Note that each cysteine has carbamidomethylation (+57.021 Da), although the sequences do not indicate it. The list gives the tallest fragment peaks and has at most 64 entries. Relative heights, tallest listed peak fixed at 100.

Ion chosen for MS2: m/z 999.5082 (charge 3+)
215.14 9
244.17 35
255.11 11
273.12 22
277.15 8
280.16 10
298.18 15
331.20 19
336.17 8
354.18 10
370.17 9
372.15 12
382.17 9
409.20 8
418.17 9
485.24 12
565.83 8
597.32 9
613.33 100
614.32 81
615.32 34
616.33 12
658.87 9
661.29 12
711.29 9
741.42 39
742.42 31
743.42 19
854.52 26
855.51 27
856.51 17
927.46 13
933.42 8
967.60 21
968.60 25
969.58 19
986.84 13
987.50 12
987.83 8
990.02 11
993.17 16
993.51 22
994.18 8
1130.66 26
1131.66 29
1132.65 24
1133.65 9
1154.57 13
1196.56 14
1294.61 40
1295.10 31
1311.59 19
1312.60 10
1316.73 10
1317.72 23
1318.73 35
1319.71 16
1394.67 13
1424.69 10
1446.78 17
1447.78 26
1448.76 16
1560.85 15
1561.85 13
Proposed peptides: unknown

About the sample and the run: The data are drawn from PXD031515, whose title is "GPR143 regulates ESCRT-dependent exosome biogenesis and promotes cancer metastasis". The sample is from Homo sapiens. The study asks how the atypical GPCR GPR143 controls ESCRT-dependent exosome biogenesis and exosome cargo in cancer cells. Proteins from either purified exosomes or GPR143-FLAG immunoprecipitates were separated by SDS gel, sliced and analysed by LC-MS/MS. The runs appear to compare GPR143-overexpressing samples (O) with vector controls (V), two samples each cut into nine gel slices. Note that the instrument was Q Exactive. Low-resolution MS/MS; allow 0.5 m/z on fragment masses.